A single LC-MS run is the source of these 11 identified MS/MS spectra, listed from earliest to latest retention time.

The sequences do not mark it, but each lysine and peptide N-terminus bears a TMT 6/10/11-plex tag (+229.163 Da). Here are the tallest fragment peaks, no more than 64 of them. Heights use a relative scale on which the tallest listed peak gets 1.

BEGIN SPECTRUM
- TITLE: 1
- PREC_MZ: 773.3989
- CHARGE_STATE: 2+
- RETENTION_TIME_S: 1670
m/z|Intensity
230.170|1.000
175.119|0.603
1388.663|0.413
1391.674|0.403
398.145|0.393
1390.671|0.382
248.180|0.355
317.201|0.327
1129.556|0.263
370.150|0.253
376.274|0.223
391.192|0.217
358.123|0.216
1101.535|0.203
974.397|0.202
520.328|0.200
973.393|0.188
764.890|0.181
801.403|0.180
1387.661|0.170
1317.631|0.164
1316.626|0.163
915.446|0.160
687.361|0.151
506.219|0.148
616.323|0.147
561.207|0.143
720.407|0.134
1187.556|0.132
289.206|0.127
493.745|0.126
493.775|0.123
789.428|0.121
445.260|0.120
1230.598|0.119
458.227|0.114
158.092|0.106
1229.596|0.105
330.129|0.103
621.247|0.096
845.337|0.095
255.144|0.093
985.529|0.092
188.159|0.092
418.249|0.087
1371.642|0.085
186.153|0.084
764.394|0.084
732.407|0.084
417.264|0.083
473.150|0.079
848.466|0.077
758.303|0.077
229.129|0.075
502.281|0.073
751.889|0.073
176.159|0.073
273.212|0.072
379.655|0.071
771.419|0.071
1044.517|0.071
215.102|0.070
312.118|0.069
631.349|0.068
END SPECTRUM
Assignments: 175.119 -> y1, 631.349 -> y6, 1044.517 -> y11, 1101.535 -> y12, 1229.596 -> y13, 317.201 -> b1, 445.260 -> b2, 502.281 -> b3, 616.323 -> b5, 687.361 -> b6, 801.403 -> b7, 915.446 -> b8, 1187.556 -> b11, 158.092 -> y1-17, 229.129 -> y2-17, 289.206 -> a1, 417.264 -> a2, 764.394 -> prec-18^2+, 764.890 -> prec-17^2+, 230.170 -> cleaved tag, 1230.598 -> y13 isotope
Peptide call: SQGGGANNASNLAR
Posterior probability: 0.99

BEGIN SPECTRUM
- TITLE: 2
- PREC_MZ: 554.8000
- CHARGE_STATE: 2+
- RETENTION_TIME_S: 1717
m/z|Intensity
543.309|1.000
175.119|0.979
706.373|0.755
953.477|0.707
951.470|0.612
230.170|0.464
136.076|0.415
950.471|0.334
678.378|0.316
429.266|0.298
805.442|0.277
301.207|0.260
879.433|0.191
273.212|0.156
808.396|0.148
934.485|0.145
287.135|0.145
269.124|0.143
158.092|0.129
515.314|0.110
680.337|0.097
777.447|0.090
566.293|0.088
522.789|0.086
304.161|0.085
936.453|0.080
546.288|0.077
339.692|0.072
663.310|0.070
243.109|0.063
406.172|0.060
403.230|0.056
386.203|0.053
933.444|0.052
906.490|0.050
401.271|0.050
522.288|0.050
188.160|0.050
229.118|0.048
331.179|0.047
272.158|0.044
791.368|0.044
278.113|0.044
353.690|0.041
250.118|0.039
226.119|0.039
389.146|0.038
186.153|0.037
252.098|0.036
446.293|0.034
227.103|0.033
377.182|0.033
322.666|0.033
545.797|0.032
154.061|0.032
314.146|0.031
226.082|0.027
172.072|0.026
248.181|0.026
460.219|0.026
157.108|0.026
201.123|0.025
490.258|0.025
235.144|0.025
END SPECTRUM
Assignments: 175.119 -> y1, 304.161 -> y2, 403.230 -> y3, 566.293 -> y4, 680.337 -> y5, 808.396 -> y6, 301.207 -> b1, 429.266 -> b2, 543.309 -> b3, 706.373 -> b4, 805.442 -> b5, 934.485 -> b6, 157.108 -> y1-18, 158.092 -> y1-17, 287.135 -> y2-17, 386.203 -> y3-17, 663.310 -> y5-17, 791.368 -> y6-17, 273.212 -> a1, 401.271 -> a2, 515.314 -> a3, 678.378 -> a4, 777.447 -> a5, 906.490 -> a6, 545.797 -> prec-18^2+, 546.288 -> prec-17^2+, 201.123 -> int(VE-28), 229.118 -> int(VE), 243.109 -> int(QN), 250.118 -> int(NY-28), 278.113 -> int(NY), 377.182 -> int(NYV), 406.172 -> int(QNY), 136.076 -> imm(Y), 230.170 -> cleaved tag
Peptide call: AQNYVER
Posterior probability: 0.99

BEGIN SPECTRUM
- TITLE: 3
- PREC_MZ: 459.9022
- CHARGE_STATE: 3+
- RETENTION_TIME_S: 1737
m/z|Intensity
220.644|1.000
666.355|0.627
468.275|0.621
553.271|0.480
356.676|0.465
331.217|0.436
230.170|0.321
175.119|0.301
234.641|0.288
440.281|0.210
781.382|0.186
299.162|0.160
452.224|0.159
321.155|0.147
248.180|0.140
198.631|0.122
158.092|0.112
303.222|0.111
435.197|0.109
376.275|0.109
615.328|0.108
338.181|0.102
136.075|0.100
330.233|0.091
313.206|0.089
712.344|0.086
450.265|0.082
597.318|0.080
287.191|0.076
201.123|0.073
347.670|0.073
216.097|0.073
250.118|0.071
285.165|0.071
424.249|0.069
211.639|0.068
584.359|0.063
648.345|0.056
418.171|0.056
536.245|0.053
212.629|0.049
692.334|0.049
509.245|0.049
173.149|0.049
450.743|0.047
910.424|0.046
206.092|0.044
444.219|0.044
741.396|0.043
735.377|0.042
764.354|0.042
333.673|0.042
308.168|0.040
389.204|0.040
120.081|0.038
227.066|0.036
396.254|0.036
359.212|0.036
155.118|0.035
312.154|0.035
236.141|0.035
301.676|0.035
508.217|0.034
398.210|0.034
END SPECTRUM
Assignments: 175.119 -> y1, 338.181 -> y2, 452.224 -> y3, 553.271 -> y4, 666.355 -> y5, 781.382 -> y6, 910.424 -> y7, 331.217 -> b1, 468.275 -> b2, 234.641 -> b2^2+, 597.318 -> b3, 299.162 -> b3^2+, 712.344 -> b4, 356.676 -> b4^2+, 158.092 -> y1-17, 321.155 -> y2-17, 435.197 -> y3-17, 536.245 -> y4-17, 648.345 -> y5-18, 764.354 -> y6-17, 450.265 -> b2-18, 347.670 -> b4-18^2+, 303.222 -> a1, 440.281 -> a2, 216.097 -> int(TN), 136.075 -> imm(Y), 230.170 -> cleaved tag
Peptide call: THEDLTNYR
Posterior probability: 0.99

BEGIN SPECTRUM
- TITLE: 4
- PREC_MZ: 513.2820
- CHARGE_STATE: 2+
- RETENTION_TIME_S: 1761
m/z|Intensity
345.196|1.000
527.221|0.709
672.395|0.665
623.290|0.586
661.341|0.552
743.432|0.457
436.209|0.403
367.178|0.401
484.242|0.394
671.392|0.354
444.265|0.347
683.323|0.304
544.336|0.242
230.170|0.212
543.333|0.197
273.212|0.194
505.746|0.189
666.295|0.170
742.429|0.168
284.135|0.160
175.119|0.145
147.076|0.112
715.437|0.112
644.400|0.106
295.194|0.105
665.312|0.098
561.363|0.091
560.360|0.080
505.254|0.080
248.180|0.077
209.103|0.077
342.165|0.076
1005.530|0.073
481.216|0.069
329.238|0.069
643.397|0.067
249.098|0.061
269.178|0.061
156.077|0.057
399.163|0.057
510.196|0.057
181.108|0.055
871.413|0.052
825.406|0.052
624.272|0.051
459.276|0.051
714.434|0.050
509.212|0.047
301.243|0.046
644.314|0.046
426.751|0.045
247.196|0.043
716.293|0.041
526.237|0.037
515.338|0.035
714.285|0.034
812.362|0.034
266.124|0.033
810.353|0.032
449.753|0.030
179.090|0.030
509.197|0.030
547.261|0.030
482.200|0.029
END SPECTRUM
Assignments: 147.076 -> y1, 284.135 -> y2, 329.238 -> b1, 444.265 -> b2, 543.333 -> b3, 671.392 -> b4, 742.429 -> b5, 266.124 -> y2-18, 301.243 -> a1, 515.338 -> a3, 643.397 -> a4, 714.434 -> a5, 230.170 -> cleaved tag
Peptide call: VDVQAHQ
Posterior probability: 0.90

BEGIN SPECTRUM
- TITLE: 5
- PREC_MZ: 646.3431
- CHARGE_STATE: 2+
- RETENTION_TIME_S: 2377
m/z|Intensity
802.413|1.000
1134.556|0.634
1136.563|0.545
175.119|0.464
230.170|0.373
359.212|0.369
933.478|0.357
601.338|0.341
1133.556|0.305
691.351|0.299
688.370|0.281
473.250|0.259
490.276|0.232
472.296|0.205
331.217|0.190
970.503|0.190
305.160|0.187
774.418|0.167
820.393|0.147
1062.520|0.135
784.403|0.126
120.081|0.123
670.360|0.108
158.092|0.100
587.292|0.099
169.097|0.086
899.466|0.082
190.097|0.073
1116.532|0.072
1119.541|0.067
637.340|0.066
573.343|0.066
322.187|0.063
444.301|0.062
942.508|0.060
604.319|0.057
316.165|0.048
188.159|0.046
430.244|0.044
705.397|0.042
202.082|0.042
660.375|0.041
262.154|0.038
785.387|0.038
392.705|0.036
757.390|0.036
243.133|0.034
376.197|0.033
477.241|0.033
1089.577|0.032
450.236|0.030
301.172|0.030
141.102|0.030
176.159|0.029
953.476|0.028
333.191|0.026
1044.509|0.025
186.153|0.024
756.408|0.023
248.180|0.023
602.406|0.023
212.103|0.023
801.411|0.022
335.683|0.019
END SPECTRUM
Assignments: 175.119 -> y1, 322.187 -> y2, 490.276 -> y4, 604.319 -> y5, 691.351 -> y6, 820.393 -> y7, 933.478 -> y8, 359.212 -> b1, 472.296 -> b2, 601.338 -> b3, 688.370 -> b4, 802.413 -> b5, 899.466 -> b6, 970.503 -> b7, 158.092 -> y1-17, 305.160 -> y2-17, 376.197 -> y3-17, 473.250 -> y4-17, 587.292 -> y5-17, 670.360 -> b4-18, 784.403 -> b5-18, 785.387 -> b5-17, 953.476 -> b7-17, 331.217 -> a1, 444.301 -> a2, 573.343 -> a3, 660.375 -> a4, 774.418 -> a5, 942.508 -> a7, 637.340 -> prec-18^2+, 141.102 -> int(PA-28), 169.097 -> int(PA), 202.082 -> int(SN), 212.103 -> int(NP), 243.133 -> int(LE), 316.165 -> int(PAF), 120.081 -> imm(F), 230.170 -> cleaved tag
Peptide call: ELESNPAFR
Posterior probability: 0.99

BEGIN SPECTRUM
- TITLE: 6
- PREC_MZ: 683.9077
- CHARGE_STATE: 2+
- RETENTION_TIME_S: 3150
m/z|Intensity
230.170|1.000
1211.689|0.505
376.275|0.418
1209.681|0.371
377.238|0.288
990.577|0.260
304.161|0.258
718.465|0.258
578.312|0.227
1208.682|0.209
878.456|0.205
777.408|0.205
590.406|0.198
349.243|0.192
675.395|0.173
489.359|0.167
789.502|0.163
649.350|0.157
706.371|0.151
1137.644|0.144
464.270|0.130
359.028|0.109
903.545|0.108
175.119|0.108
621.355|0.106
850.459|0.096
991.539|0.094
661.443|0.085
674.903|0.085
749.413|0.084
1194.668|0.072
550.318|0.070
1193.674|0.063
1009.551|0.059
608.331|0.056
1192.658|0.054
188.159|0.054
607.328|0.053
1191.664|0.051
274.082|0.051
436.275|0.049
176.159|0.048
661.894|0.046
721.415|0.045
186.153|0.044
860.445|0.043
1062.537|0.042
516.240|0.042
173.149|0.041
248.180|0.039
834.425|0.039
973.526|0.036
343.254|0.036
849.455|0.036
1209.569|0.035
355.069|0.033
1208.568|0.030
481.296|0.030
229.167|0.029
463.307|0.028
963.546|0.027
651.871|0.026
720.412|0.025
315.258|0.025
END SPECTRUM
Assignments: 376.275 -> y1, 489.359 -> y2, 590.406 -> y3, 661.443 -> y4, 718.465 -> y5, 789.502 -> y6, 903.545 -> y7, 990.577 -> y8, 377.238 -> b1, 464.270 -> b2, 578.312 -> b3, 649.350 -> b4, 706.371 -> b5, 777.408 -> b6, 878.456 -> b7, 991.539 -> b8, 860.445 -> b7-18, 973.526 -> b8-18, 349.243 -> a1, 436.275 -> a2, 550.318 -> a3, 621.355 -> a4, 749.413 -> a6, 850.459 -> a7, 963.546 -> a8, 674.903 -> prec-18^2+, 675.395 -> prec-17^2+, 230.170 -> cleaved tag
Peptide call: FSNAGATLK
Posterior probability: 0.99
Probable second peptide in the scan: FTELEPDER (2+), giving 175.119 -> y1, 304.161 -> y2, 516.240 -> y4, 607.328 -> b3, 720.412 -> b4, 849.455 -> b5

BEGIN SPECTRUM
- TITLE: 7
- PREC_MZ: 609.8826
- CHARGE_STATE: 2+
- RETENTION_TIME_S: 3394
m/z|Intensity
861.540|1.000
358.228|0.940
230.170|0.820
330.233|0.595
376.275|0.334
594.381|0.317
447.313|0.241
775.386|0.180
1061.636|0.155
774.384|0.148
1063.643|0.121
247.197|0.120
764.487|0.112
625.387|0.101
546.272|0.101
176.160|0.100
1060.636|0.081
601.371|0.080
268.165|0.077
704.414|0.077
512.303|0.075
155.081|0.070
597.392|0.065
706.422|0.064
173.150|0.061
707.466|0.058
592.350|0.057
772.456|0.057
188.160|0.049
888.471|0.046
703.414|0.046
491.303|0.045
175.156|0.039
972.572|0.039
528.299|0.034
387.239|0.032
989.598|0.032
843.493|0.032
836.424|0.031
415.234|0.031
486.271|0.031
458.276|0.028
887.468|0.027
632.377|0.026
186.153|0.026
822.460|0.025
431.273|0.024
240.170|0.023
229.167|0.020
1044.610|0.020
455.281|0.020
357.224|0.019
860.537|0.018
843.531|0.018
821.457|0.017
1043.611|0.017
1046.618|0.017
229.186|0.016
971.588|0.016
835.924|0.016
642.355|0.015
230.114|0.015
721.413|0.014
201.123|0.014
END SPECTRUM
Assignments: 376.275 -> y1, 447.313 -> y2, 594.381 -> y3, 707.466 -> y4, 764.487 -> y5, 861.540 -> y6, 431.273 -> y6^2+, 358.228 -> b1, 455.281 -> b2, 512.303 -> b3, 625.387 -> b4, 772.456 -> b5, 843.493 -> b6, 330.233 -> a1, 597.392 -> a4, 601.371 -> prec-17^2+, 155.081 -> int(PG), 268.165 -> int(PGI), 415.234 -> int(PGIF), 486.271 -> int(PGIFA), 230.170 -> cleaved tag
Peptide call: QPGIFAK
Posterior probability: 0.99

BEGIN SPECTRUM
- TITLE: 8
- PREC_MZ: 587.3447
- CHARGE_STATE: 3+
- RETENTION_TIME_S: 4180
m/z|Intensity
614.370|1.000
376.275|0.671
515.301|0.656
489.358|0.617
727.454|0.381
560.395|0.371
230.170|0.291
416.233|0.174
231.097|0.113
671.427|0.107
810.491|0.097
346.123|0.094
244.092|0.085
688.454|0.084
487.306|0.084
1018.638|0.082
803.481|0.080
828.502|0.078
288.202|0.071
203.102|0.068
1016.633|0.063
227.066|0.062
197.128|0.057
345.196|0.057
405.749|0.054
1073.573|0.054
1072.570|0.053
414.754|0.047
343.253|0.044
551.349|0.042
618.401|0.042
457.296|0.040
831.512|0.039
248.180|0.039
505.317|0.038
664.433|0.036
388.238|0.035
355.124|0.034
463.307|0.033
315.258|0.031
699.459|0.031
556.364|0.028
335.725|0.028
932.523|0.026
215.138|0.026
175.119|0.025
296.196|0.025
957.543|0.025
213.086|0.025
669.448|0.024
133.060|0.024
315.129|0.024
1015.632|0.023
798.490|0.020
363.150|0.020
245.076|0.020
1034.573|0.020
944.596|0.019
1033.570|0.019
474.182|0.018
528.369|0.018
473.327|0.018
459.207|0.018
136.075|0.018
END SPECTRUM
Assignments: 376.275 -> y1, 489.358 -> y2, 560.395 -> y3, 688.454 -> y4, 803.481 -> y5, 932.523 -> y6, 1033.570 -> y7, 345.196 -> b1, 416.233 -> b2, 515.301 -> b3, 614.370 -> b4, 727.454 -> b5, 828.502 -> b6, 957.543 -> b7, 1072.570 -> b8, 671.427 -> y4-17, 810.491 -> b6-18, 388.238 -> a2, 487.306 -> a3, 699.459 -> a5, 197.128 -> int(IT-18), 203.102 -> int(TE-28), 213.086 -> int(TE-18), 215.138 -> int(IT), 227.066 -> int(ED-18), 231.097 -> int(TE), 244.092 -> int(DQ), 245.076 -> int(ED), 315.129 -> int(DQA), 346.123 -> int(TED), 459.207 -> int(ITED), 474.182 -> int(TEDQ), 230.170 -> cleaved tag, 1034.573 -> y7 isotope, 1073.573 -> b8 isotope
Peptide call: DAVVITEDQALK
Posterior probability: 0.99

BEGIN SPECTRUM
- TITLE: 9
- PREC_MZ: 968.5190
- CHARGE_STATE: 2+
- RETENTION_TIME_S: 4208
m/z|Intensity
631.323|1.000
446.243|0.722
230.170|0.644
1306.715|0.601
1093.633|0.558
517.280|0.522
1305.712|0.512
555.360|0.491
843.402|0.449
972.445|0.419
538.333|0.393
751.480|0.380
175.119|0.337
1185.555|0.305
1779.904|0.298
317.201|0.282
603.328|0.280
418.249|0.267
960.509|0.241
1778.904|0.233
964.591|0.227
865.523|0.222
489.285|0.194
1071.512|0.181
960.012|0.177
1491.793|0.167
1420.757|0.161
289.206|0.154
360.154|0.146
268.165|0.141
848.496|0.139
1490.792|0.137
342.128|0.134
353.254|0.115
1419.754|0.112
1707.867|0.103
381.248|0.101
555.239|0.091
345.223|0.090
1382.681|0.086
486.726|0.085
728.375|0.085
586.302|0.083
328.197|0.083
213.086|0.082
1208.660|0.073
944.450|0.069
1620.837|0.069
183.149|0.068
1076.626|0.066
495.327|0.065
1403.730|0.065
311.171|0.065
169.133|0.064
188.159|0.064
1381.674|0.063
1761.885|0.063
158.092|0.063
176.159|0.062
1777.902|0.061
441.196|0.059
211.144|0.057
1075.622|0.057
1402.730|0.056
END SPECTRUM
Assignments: 175.119 -> y1, 345.223 -> y3, 555.360 -> y5, 751.480 -> y7, 865.523 -> y8, 964.591 -> y9, 1093.633 -> y10, 1208.660 -> y11, 1305.712 -> y12, 1419.754 -> y13, 1490.792 -> y14, 317.201 -> b1, 446.243 -> b2, 517.280 -> b3, 631.323 -> b4, 728.375 -> b5, 843.402 -> b6, 972.445 -> b7, 1071.512 -> b8, 1185.555 -> b9, 1381.674 -> b11, 158.092 -> y1-17, 328.197 -> y3-17, 538.333 -> y5-17, 848.496 -> y8-17, 1075.622 -> y10-18, 1402.730 -> y13-17, 289.206 -> a1, 418.249 -> a2, 489.285 -> a3, 603.328 -> a4, 944.450 -> a7, 960.012 -> prec-17^2+, 183.149 -> int(PL-28), 211.144 -> int(PL), 213.086 -> int(PD), 268.165 -> int(PLG), 311.171 -> int(VNP), 342.128 -> int(PDE), 381.248 -> int(PLGI), 441.196 -> int(PDEV), 555.239 -> int(PDEVN), 230.170 -> cleaved tag, 960.509 -> prec-17^2+ isotope, 1076.626 -> y10-18 isotope, 1306.715 -> y12 isotope, 1382.681 -> b11 isotope, 1403.730 -> y13-17 isotope, 1420.757 -> y13 isotope, 1491.793 -> y14 isotope
Peptide call: SEANPDEVNPVPLGIR
Posterior probability: 0.99

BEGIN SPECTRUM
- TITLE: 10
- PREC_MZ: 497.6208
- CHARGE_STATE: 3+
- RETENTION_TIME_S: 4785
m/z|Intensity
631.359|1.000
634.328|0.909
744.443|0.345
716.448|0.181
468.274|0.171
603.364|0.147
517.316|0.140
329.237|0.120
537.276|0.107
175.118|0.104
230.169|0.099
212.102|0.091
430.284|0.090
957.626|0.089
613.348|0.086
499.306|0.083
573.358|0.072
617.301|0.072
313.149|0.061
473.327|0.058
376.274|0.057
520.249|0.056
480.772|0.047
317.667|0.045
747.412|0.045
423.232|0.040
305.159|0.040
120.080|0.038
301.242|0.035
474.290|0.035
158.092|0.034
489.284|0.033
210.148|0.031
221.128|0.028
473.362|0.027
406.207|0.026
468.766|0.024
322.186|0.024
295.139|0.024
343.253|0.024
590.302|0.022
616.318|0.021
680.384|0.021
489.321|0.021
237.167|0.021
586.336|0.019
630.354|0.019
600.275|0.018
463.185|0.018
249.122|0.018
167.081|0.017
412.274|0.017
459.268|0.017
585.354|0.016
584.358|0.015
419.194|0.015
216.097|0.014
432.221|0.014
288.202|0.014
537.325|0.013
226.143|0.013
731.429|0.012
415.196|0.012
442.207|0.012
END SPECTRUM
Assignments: 175.118 -> y1, 322.186 -> y2, 423.232 -> y3, 537.276 -> y4, 634.328 -> y5, 317.667 -> y5^2+, 747.412 -> y6, 329.237 -> b1, 430.284 -> b2, 517.316 -> b3, 631.359 -> b4, 744.443 -> b5, 158.092 -> y1-17, 305.159 -> y2-17, 406.207 -> y3-17, 520.249 -> y4-17, 616.318 -> y5-18, 617.301 -> y5-17, 412.274 -> b2-18, 499.306 -> b3-18, 613.348 -> b4-18, 301.242 -> a1, 489.321 -> a3, 603.364 -> a4, 716.448 -> a5, 212.102 -> int(PN), 216.097 -> int(NT), 221.128 -> int(TF-28), 249.122 -> int(TF), 295.139 -> int(PNT-18), 313.149 -> int(PNT), 120.080 -> imm(F), 230.169 -> cleaved tag
Peptide call: VTSNLLPNTFR
Posterior probability: 0.99

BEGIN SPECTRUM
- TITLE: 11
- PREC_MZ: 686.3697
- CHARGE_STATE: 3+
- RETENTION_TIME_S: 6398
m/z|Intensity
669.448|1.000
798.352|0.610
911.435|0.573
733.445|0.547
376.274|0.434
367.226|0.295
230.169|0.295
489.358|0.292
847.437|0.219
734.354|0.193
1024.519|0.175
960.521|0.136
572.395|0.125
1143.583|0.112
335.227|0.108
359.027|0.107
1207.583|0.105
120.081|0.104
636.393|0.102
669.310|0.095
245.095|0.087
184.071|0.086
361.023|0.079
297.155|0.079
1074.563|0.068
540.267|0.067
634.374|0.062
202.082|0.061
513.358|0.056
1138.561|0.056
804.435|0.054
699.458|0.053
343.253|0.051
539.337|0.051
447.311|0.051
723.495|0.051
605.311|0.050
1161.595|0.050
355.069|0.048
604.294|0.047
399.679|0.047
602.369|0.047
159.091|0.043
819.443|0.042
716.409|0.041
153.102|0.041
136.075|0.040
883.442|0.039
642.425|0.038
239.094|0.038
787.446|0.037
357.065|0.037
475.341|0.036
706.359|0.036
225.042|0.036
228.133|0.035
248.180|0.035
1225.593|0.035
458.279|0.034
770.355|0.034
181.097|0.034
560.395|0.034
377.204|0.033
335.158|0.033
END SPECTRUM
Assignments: 376.274 -> y1, 489.358 -> y2, 636.393 -> y3, 733.445 -> y4, 367.226 -> y4^2+, 377.204 -> b1, 540.267 -> b2, 669.310 -> b3, 798.352 -> b4, 911.435 -> b5, 1024.519 -> b6, 1138.561 -> b7, 1225.593 -> b8, 572.395 -> y3-64, 669.448 -> y4-64, 335.227 -> y4-64^2+, 605.311 -> b3-64, 734.354 -> b4-64, 847.437 -> b5-64, 960.521 -> b6-64, 1074.563 -> b7-64, 1161.595 -> b8-64, 1207.583 -> b8-18, 770.355 -> a4, 883.442 -> a5, 184.071 -> int(NS-18), 202.082 -> int(NS), 228.133 -> int(LN), 245.095 -> int(PM[+15.9949]), 136.075 -> imm(Y), 230.169 -> cleaved tag
Peptide call: M[+15.9949]YEELLNSVPM[+15.9949]LK
Posterior probability: 0.99

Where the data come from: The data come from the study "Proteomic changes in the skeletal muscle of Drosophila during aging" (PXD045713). Origin (species): Drosophila melanogaster. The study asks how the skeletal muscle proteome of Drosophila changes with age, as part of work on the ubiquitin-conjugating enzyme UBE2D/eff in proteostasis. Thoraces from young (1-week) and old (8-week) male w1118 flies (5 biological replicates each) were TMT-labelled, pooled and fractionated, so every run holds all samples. Experimental condition: run type: fraction series; strain: w1118; material: thorax (skeletal muscle), male; mixed conditions: age 1 week and 8 weeks; fraction: 5. Protease: trypsin. The instrument was Orbitrap Fusion, and the fragmentation method was HCD.